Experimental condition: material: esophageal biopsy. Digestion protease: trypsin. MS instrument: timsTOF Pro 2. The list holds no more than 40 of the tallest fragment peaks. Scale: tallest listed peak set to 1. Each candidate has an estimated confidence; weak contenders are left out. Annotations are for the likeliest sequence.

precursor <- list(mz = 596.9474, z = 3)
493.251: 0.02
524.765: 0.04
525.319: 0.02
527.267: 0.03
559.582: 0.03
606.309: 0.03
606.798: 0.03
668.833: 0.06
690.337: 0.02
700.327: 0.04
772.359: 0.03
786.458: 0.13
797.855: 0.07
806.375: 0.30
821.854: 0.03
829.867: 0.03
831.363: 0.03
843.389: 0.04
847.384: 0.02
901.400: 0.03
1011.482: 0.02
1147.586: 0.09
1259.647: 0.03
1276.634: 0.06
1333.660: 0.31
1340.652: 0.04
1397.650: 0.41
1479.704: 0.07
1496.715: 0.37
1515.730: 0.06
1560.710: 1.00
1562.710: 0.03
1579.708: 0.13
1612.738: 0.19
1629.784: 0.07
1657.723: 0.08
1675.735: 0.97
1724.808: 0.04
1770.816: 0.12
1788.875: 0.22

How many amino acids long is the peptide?
14 amino acid residues.

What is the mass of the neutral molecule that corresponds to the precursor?
1787.820 Da, which is the difference m/z − 1.00728 multiplied by 3.

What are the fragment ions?
y8 2+ 524.765
y6 786.458
y13-NH3 2+ 829.867
y9-CH4SO 1147.586
y10-CH4SO 1276.634
y11 1397.650
y12-CH4SO 1496.715
y12 1560.710
y13-H2O 1657.723
y13 1675.735

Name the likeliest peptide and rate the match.
IDYGEYM[Oxidation]DKNNVRR, probability 99%

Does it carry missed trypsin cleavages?
Missed cleavage count: 2; located after K9 and R13.

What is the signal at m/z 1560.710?
Peak at m/z 1560.710, assigned y12: the last 12 residues (YGEYMDKNNVRR), charge 1+.